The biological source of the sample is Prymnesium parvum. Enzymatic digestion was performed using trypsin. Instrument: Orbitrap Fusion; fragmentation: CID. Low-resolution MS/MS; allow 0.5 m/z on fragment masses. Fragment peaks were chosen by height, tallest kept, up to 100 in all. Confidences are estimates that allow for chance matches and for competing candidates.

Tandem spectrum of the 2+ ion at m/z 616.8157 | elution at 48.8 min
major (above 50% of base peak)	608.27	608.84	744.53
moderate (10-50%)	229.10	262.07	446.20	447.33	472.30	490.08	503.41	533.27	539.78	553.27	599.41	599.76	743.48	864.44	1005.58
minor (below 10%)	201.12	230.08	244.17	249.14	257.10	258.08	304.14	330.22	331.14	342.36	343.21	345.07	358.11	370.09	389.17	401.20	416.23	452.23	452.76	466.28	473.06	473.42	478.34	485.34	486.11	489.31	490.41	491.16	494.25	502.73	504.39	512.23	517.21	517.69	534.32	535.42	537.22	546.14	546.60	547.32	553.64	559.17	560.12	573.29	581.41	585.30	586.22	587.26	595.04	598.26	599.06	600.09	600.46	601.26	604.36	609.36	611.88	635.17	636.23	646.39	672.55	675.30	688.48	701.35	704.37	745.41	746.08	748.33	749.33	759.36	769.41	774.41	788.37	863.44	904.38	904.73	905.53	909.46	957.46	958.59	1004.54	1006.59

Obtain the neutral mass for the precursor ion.
From (m/z − 1.00728) × 2 we get 1231.617 Da.

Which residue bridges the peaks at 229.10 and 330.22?
Between the peaks lies a gap of 101.12, matching threonine (T), for which the residue mass is 101.05.

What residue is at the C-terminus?
Arginine (R)

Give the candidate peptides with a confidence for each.
VETC[+57.0215]PISGTIR
Certainty: very strong

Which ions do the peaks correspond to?
201.12	a2
229.10	b2
330.22	b3
389.17	y3
446.20	y4
472.30	b4-H2O
490.08	b4
533.27	y5
608.27	prec-H2O++
646.39	y6
743.48	y7
769.41	b7-H2O
1004.54	y9

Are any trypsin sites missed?
Missed cleavages: none.

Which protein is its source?
p-aminobenzoic acid synthase (AB1Y20_006223, A0AB34J4L0), residues 362 to 372.